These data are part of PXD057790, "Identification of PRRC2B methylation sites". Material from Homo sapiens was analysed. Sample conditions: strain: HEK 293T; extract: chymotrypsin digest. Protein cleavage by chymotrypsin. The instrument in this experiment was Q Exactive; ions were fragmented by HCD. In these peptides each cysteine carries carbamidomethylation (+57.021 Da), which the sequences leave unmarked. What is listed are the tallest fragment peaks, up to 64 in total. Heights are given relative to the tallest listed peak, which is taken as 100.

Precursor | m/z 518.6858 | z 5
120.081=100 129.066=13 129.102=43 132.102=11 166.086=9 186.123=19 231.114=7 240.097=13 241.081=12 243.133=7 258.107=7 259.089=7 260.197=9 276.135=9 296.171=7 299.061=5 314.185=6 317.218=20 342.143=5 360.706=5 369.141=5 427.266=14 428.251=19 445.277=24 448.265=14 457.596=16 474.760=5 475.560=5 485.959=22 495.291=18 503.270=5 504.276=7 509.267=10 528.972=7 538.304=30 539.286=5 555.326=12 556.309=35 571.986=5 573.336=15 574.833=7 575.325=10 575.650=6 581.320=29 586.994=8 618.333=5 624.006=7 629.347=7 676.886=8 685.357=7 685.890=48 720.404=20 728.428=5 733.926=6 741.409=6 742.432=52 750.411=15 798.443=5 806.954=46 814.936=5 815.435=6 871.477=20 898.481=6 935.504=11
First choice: DERKKNAKISSLLEEQFQQGKL
Confidence: 99%
Formula: C112H189N33O37 | Monoisotopic mass: 2588.3922 Da | Share of listed intensity explained: 68% | Protein match: Small ribosomal subunit protein eS8 (RPS8, P62241) | Position in protein: 150-171 | Taxon: Homo sapiens | Precursor neutral mass: 2588.393 Da | Order taken from the database: D1-S11
Assigned peaks: 120.081 immonium F; 742.432 b13(2+); 685.890 b12(2+); 806.954 b14(2+); 556.309 y5-NH3; 538.304 b14(3+); 581.320 b15(3+); 445.277 y4; 720.404 y6; 317.218 y3; 871.477 b15(2+); 186.123 int(GK); 428.251 y4-NH3; 495.291 b13(3+); 457.596 b12(3+); 573.336 y5; 427.266 y4-H2O; 240.097 int(EQ-H2O); 132.102 y1; 935.504 b16(2+); 260.197 y2; 276.135 int(QF); 676.886 b12-H2O(2+); 624.006 b16(3+); 629.347 b11(2+); 258.107 int(EQ); 243.133 int(LE); 314.185 int(KNA); 733.926 b13-NH3(2+); 360.706 y6(2+); 798.443 b14-NH3(2+)